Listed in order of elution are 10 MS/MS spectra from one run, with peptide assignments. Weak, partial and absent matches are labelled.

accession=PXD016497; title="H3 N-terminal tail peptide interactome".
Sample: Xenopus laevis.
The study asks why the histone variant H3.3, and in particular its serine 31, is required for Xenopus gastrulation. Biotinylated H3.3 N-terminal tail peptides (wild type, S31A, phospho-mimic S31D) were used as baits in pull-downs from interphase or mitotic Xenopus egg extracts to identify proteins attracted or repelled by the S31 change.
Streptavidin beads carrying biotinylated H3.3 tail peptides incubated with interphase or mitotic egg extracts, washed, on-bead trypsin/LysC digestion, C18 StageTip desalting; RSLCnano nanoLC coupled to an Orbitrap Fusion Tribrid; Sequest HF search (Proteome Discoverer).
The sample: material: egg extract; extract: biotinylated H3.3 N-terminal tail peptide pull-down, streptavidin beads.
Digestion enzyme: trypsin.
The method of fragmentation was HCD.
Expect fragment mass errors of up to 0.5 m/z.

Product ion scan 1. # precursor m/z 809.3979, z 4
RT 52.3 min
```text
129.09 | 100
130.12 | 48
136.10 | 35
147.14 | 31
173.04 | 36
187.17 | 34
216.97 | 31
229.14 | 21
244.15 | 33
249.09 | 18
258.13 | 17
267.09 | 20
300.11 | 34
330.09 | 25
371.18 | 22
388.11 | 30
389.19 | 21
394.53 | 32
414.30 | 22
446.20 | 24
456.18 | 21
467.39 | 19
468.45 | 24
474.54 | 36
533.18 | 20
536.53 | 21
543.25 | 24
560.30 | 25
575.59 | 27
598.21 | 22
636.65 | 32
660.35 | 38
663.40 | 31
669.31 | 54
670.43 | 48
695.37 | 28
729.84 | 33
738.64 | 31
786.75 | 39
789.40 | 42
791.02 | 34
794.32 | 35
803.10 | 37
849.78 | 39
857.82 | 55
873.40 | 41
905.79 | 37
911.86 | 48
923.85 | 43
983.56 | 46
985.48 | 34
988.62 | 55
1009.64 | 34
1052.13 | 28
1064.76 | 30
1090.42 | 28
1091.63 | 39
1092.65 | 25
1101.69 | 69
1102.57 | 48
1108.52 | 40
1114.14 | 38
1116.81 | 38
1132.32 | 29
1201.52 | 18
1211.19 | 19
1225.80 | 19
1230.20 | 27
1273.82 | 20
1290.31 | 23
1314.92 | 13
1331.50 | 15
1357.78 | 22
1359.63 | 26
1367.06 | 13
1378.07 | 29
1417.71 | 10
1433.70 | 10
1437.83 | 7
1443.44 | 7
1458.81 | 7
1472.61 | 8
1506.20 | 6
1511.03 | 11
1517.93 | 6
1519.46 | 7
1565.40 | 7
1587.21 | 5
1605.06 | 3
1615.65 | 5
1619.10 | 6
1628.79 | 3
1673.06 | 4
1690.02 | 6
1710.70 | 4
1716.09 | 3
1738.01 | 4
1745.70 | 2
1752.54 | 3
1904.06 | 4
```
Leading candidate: ATDTLDASGTVTEEKPYDHITKDDLEGALK at M+1 0.99
Species: Xenopus laevis
Order taken from the database: A1-T2, D3-L5, T12-K15, P16-T21, K22-L25, G27-L29
Ions assigned:
y1-H2O	129.09
y19++	1101.69
y15++	857.82
y9	988.62
y25+++	911.86
y24+++	873.40
y23+++	849.78
b2	173.04
imm(Y)	136.10
y1	147.14
y4	388.11
y22++	1230.20
b25++	1359.63
y25-H2O++	1357.78
b4-H2O or y4-NH3	371.18
y23++	1273.82
b10++	467.39
y21++	1201.52
y25++	1367.06
y13-NH3	1437.83
b15	1519.46
b27-H2O++	1443.44

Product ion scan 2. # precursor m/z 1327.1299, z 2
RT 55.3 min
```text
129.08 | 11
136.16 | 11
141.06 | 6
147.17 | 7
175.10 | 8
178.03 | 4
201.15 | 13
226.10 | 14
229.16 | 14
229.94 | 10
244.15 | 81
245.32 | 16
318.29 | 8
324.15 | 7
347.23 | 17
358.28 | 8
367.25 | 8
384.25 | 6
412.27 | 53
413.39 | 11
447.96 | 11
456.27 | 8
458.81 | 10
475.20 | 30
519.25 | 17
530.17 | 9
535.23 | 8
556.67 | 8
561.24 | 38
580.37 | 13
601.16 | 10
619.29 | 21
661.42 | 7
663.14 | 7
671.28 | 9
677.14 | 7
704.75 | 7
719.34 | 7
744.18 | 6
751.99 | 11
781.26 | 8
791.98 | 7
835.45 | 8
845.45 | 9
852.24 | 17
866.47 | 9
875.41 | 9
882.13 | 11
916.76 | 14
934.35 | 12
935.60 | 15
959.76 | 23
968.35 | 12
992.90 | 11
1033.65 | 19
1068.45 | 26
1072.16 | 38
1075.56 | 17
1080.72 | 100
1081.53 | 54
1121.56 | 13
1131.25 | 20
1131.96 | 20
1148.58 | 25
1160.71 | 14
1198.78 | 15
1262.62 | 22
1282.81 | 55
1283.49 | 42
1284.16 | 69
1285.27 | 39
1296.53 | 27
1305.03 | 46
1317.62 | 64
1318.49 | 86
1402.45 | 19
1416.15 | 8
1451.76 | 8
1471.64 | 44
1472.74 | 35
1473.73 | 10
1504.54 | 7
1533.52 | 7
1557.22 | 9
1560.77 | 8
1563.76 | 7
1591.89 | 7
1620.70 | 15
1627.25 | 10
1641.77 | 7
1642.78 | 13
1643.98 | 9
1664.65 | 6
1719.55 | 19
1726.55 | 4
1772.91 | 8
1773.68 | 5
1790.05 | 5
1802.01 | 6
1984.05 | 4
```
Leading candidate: VEYTPYEEGIHSVDVTYNGSPAPK at M+1 0.99
Order taken from the database: V1-E2, P5-E8, S12-V13, T16-S20, P21-A22
Ions assigned:
y20++	1080.72
b11	1318.49
y2	244.15
p-H2O++	1317.62
y4	412.27
y14	1471.64
y14 isotope	1472.74
b4-H2O	475.20
b9	1068.45
y11	1148.58
y21++	1131.25
y10	1033.65
b2	229.16
y2-H2O	226.10
a2	201.15
y9	934.35
y1-H2O	129.08
imm(Y)	136.16
y4 isotope	413.39
b13	1504.54
y16	1641.77
y1	147.17

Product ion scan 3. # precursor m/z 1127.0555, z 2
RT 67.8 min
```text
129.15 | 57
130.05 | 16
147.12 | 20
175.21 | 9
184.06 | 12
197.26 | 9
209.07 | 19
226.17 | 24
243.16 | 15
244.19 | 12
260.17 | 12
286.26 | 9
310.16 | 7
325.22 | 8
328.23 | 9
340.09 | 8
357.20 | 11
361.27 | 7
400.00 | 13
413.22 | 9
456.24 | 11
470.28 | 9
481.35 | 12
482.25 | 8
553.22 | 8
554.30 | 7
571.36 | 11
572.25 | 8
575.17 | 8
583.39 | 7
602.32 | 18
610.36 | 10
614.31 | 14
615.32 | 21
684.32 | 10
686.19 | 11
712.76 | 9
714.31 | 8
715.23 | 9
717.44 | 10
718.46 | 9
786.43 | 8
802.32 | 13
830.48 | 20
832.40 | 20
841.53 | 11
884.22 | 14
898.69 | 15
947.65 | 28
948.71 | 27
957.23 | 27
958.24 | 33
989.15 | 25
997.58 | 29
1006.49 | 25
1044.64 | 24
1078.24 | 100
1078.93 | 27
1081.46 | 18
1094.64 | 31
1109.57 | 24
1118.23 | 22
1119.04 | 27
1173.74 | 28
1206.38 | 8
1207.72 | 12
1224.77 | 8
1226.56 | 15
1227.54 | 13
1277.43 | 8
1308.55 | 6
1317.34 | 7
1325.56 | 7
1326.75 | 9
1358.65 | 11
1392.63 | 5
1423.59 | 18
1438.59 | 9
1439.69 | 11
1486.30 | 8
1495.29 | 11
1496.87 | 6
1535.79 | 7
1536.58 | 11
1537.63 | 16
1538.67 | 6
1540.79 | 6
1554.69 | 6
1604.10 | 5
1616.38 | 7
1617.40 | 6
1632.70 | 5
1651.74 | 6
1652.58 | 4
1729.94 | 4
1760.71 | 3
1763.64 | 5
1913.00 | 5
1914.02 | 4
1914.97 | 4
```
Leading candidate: NKPSGTETNDS(ph)LVLDKLTLQ 0.45 or NKPSGTET(ph)NDSLVLDKLTLQ 0.35 or NKPS(ph)GTETNDSLVLDKLTLQ 0.10
Species: Xenopus laevis
Ions assigned (first sequence):
p-H3PO4++	1078.24
y1-H2O	129.15
y18-H3PO4++ or y17++	957.23
b10	1044.64
b2-NH3	226.17
p-H2O++	1118.23
y1	147.12
y7	830.48
b13	1423.59
y5	602.32
b12-H3PO4 or y11-H3PO4	1226.56
b2	243.16
y2	260.17
b14	1536.58
a5 or y4-H2O	456.24
a7	686.19
b16-H3PO4++	841.53
y6	717.44
y12 or b14-H3PO4	1438.59
b7	714.31
b3	340.09
y3	361.27
b13-H3PO4	1325.56
y18-H3PO4	1913.00

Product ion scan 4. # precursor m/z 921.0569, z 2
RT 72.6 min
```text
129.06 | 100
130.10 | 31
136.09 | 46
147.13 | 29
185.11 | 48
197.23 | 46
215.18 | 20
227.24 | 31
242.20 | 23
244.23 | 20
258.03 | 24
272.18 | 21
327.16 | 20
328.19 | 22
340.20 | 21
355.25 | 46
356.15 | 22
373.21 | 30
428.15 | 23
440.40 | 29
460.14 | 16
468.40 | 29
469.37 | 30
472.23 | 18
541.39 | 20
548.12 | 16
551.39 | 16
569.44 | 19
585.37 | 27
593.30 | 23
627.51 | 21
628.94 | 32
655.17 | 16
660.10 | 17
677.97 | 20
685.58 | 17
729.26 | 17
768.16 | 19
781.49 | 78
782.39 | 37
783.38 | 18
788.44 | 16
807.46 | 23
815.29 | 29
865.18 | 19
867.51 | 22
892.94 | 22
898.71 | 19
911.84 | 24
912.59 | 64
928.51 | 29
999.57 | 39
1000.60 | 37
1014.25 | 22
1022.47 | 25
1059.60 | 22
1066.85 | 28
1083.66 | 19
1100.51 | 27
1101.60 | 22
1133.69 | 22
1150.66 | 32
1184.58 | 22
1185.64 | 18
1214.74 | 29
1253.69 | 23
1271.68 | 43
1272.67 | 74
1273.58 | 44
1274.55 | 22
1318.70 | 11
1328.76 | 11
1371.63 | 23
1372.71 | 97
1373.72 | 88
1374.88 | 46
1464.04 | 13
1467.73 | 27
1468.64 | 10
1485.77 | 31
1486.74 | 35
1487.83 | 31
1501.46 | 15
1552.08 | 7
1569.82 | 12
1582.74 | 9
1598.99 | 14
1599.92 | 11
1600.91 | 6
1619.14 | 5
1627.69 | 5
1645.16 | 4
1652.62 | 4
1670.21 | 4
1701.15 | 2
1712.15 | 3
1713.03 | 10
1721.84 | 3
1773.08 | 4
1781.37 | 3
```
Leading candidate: KLLLTGDTAFPVLVTPR 0.90
Mass error: +9.2 ppm
Species: Xenopus laevis
Order taken from the database: G6-D7, P11-V12, P16-R17
Ions assigned:
y13	1373.72
y7	781.49
y12	1272.67
b3	355.25
y13 isotope	1374.88
y12 isotope	1273.58
y9	999.57
y7 isotope	782.39
y14	1486.74
b12++	628.94
y14 isotope	1487.83
y3	373.21
b4	468.40
a4	440.40
y8	928.51
y10	1100.51
y5	585.37
p-H2O++	911.84
b2	242.20
y10 isotope	1101.60
y2	272.18
a3	327.16
a5	541.39
b5	569.44
y4	472.23
b13++	685.58
b5-H2O	551.39
b15	1569.82
y15	1599.92
y16	1713.03
b15-H2O	1552.08
y15 isotope	1600.91

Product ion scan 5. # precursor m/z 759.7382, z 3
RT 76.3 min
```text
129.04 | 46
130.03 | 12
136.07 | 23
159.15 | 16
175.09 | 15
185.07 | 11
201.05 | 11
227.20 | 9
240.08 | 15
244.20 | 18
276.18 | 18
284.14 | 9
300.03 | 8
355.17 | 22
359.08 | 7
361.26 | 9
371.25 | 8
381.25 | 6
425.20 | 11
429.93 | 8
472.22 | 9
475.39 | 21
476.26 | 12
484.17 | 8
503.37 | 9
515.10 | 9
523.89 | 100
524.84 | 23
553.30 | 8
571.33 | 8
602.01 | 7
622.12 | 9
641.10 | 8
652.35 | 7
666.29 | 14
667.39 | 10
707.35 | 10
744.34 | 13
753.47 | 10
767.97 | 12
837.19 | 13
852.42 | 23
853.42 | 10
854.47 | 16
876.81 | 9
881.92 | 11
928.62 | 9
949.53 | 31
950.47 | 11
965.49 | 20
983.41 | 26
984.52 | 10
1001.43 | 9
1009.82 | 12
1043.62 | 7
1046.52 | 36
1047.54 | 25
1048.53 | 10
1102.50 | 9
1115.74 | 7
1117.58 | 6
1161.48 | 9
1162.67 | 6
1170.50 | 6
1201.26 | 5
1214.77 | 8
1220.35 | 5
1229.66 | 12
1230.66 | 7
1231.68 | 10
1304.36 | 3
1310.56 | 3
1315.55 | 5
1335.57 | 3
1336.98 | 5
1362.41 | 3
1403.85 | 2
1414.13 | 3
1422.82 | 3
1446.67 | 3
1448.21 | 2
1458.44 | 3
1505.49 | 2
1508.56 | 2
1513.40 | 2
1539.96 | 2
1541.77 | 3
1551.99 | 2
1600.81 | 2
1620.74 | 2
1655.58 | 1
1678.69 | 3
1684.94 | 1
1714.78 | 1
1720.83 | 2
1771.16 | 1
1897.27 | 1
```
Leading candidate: EKPEQELFIDPPWLQHLR at M+2 0.99
Order taken from the database: E1-K2, Q5-E6, H16-L17
Ions assigned:
y8++	523.89
y8	1046.52
y7	949.53
b8-H2O	983.41
y8 isotope	1047.54
y6	852.42
b3	355.17
y7++	475.39
b7	854.47
imm(W)	159.15
y1	175.09
b2-H2O	240.08
y5	666.29
y12++	767.97
y16++	1009.82
b10	1229.66
y3	425.20
y7 isotope	950.47
b8-H2O isotope	984.52
y6 isotope	853.42
b8	1001.43
y9	1161.48
b6++	371.25
y4	553.30
y15+++	641.10
b4	484.17
b10 isotope	1230.66
y9 isotope	1162.67

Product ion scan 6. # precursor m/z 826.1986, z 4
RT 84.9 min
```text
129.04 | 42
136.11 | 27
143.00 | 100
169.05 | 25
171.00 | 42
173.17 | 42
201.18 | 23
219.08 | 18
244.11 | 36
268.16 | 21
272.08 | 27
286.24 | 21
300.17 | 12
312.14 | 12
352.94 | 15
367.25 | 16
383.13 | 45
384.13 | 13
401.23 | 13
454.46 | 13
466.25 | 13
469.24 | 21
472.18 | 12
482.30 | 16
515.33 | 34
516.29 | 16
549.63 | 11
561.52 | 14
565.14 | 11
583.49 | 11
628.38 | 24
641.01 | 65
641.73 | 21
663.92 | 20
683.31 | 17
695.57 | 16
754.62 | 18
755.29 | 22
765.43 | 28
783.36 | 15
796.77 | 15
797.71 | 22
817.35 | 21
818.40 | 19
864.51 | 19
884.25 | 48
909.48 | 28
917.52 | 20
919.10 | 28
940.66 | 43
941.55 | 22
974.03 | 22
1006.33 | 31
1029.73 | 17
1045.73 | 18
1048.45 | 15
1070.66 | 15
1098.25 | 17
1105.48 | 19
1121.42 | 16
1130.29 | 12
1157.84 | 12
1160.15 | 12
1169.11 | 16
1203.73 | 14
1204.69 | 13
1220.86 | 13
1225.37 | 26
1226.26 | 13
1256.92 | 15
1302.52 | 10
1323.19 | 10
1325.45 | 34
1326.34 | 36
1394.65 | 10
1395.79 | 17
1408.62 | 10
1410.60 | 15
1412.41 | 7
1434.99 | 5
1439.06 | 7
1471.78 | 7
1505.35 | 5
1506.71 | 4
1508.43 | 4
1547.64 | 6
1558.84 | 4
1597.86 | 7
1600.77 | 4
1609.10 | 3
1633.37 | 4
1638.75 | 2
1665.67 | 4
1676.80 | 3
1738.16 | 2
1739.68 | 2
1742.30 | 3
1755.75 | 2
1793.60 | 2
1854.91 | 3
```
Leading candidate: AVDPVAVTVLQDNKELDVSSVQEVHLPSLAK at M+1 0.90 or AVDPVAVTVLQDN(deam)KELDVSSVQEVHLPSLAK 0.05
Species: Xenopus laevis
Order taken from the database: A1-V2, A6-V7, T8-V9, L10-V18, S19-V21, Q22-E23, P27-K31
Ions assigned (first sequence):
a2	143.00
y24+++	884.25
b4	383.13
y26+++	940.66
y1-H2O	129.04
b2	171.00
y5	515.33
y24++	1325.45
y28+++	1006.33
y7	765.43
y22++	1225.37
y6	628.38
b3	286.24
y22+++	817.35
y8	864.51
b5	482.30
y5 isotope	516.29
y26++	1410.60
y11-NH3	1203.73
y10++	561.52
b4 isotope	384.13
y4-NH3	401.23
y13	1394.65
y28++	1508.43

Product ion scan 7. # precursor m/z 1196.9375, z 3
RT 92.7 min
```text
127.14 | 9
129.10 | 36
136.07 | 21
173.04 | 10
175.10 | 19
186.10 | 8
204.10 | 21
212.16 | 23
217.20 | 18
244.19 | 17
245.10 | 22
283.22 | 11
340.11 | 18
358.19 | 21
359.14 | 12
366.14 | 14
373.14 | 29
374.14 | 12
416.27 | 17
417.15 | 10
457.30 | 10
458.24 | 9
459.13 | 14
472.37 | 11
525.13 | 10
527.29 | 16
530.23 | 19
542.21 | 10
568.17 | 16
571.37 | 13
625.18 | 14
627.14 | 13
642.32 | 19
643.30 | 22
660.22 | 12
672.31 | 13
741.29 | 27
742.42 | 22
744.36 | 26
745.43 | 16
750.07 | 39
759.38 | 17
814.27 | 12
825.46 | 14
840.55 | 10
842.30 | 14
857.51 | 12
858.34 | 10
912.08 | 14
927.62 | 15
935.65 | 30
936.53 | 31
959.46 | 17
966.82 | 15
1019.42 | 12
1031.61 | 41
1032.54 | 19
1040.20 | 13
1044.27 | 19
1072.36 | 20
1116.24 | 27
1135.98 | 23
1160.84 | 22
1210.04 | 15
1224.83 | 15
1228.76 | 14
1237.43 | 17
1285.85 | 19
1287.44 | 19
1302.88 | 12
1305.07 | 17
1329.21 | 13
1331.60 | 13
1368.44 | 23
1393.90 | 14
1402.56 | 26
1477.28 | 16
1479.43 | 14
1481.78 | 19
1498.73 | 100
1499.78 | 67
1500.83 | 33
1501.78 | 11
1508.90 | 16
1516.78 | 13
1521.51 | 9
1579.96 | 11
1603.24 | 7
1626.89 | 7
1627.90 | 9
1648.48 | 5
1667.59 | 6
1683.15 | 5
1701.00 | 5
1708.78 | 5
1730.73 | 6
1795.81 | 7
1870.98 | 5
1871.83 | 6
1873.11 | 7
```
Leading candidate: TSNPFLVTGTPNATTTNPFQPNQQ(deam)SSLTLNQLR 0.45 or TSNPFLVTGTPNATTTNPFQPN(deam)QQSSLTLNQLR 0.30 or TSNPFLVTGTPNATTTNPFQ(deam)PNQQSSLTLNQLR 0.05 or TSNPFLVTGTPNATTTNPFQPNQ(deam)QSSLTLNQLR 0.05
Ions assigned (first sequence):
y9	1031.61
y16++	936.53
b7-H2O	741.29
y12	1402.56
y6	744.36
y5	643.30
y10	1160.84
y18++	1044.27
y9 isotope	1032.54
y1	175.10
y4	530.23
y13-H2O	1481.78
b6-H2O	642.32
b7	759.38
y3	416.27
y6 isotope	745.43
y16-H2O++ or y8-NH3	927.62
y22-H2O++	1228.76
y7	857.51
b6	660.22
y7-NH3	840.55
y14	1627.90
y31++	1701.00

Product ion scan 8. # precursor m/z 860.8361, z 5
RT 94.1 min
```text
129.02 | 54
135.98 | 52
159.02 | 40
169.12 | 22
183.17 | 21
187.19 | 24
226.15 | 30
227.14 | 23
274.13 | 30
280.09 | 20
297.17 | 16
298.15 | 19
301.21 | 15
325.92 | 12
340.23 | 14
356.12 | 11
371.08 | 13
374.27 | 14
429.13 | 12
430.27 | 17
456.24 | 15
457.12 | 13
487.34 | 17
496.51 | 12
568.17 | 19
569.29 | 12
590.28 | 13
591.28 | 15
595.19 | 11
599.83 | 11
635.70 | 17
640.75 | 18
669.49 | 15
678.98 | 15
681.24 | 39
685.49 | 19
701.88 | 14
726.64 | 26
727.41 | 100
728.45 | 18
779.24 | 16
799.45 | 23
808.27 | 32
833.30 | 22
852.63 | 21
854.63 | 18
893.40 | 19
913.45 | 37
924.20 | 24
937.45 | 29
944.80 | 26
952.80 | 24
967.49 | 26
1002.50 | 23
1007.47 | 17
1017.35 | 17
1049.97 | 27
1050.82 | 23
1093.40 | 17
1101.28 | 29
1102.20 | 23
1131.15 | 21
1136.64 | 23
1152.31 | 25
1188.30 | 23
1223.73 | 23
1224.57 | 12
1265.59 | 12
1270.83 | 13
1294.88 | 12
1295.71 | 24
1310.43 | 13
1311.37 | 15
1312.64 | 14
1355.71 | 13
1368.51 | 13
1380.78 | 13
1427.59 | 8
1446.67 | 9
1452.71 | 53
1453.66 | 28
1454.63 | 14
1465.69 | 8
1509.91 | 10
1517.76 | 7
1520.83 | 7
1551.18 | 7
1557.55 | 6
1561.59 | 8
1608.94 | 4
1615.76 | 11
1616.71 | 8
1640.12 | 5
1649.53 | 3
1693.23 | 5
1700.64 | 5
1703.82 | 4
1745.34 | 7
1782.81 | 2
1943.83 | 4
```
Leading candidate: YFKELPDIEVDGQKIEAPQPLSWYPEELAWHTNLSR at M+1 0.90
Order taken from the database: Y1-E4, P6-D7, I8-Q19, P20-W23, E26-A29, T32-R36
Ions assigned:
y6	727.41
y12	1452.71
imm(Y)	135.98
imm(W)	159.02
b5	681.24
y7	913.45
y13++	808.27
b19++	1101.28
y12 isotope	1453.66
y8-NH3	967.49
b4	568.17
b7	893.40
y6 isotope	728.45
y5	590.28
y11	1355.71
y13	1615.76
y13 isotope	1616.71
b13-NH3	1517.76
y29++	1703.82
b28-H2O++	1649.53

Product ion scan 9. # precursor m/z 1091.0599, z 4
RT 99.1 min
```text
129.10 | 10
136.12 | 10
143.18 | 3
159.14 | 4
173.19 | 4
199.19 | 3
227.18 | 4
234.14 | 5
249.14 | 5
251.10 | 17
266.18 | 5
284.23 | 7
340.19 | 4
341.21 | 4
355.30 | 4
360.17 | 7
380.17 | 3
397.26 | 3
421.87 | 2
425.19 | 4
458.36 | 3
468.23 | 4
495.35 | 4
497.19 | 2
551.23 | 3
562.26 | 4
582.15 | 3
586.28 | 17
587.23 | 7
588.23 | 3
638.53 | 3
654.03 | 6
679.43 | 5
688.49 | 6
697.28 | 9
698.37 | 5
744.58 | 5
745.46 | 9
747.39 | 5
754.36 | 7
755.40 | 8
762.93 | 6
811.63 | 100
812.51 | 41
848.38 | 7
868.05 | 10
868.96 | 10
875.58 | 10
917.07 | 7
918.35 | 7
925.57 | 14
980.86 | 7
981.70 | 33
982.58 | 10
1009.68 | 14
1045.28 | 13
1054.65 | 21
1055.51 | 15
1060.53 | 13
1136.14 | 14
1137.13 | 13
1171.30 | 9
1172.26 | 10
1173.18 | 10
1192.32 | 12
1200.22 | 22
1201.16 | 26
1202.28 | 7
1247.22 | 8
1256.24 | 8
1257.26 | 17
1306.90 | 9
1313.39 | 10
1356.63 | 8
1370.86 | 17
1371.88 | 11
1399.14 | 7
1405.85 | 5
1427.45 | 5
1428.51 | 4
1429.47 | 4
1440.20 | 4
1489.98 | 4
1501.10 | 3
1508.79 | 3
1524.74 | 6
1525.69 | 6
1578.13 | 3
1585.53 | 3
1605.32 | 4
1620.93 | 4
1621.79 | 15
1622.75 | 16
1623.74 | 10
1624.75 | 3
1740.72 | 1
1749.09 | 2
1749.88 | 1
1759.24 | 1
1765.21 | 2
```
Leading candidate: LHEDFIWLHDSLIETEEYAGLIIPPAPAKPDFDGPREK at M+2 0.99
Species: Xenopus laevis
Order taken from the database: L1-H2, D4-I6, W7-I13, E14-T15, P25-A26, P27-K29, P30-D31, F32-D33, G34-K38
Ions assigned:
y15++	811.63
b20++	1200.22
b17++	1054.65
b2	251.10
y25++	1370.86
y5	586.28
y15 isotope	1622.75
y15	1621.79
b15++	925.57
b18++	1136.14
y19++	1009.68
y9	1060.53
y20++	1045.28
y1-H2O	129.10
y16++	868.05
b22++	1313.39
imm(Y)	136.12
b11++ or y20+++	697.28
b31+++ or b19++	1171.30
b6	755.40
y12	1356.63
y5 isotope	587.23
y7	848.38
y14	1524.74
y14++	762.93
y14 isotope	1525.69
imm(W)	159.14
b3	380.17

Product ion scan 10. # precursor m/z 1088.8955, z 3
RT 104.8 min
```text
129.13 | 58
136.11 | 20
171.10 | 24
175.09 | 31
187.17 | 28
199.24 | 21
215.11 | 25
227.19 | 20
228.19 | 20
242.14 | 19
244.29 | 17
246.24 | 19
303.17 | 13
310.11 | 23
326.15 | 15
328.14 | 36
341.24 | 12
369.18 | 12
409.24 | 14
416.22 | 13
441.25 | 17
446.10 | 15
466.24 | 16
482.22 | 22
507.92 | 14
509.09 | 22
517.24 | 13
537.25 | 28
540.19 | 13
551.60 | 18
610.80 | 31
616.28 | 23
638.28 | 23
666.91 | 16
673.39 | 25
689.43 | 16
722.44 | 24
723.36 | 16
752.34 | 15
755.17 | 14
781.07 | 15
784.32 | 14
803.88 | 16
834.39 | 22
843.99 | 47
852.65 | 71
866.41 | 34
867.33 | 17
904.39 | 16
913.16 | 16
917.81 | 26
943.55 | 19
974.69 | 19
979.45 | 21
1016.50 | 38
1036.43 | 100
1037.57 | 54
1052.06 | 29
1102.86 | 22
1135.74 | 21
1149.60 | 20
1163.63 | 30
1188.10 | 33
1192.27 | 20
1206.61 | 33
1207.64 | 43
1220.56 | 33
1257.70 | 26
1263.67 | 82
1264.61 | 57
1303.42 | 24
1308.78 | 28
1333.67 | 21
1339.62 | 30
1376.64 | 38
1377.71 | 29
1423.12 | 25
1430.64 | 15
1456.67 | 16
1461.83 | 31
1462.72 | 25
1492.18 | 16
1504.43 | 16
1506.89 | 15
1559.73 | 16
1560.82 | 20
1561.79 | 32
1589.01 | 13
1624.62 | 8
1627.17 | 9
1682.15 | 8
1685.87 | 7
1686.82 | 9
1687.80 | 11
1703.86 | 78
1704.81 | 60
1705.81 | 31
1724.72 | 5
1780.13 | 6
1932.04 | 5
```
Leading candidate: TLDGLKEMGAFGLQVPTELGGLGLNNTQYAR at M+1 0.98
Species: Xenopus laevis
Order taken from the database: T1-L2, D3-A10, T17-E18
Ions assigned:
y9	1036.43
y12	1263.67
y16	1703.86
y16++	852.65
y16 isotope	1704.81
y12 isotope	1264.61
y9 isotope	1037.57
b10	1016.50
y13	1376.64
y7	866.41
y11	1206.61
b12	1220.56
y1	175.09
b12++	610.80
b14	1461.83
b11	1163.63
y13 isotope	1377.71
a2	187.17
y4	537.25
b2	215.11
b14 isotope	1462.72
y5	638.28
b5-H2O	482.22
y8	979.45
b13	1333.67
b15	1560.82
y10	1149.60
imm(Y)	136.11
y2	246.24
y7 isotope	867.33
y15++	803.88
y6	752.34
b15++	781.07
y3	409.24
b4-H2O	369.18
y16-NH3 isotope	1687.80
y16-NH3	1686.82
y16-H2O	1685.87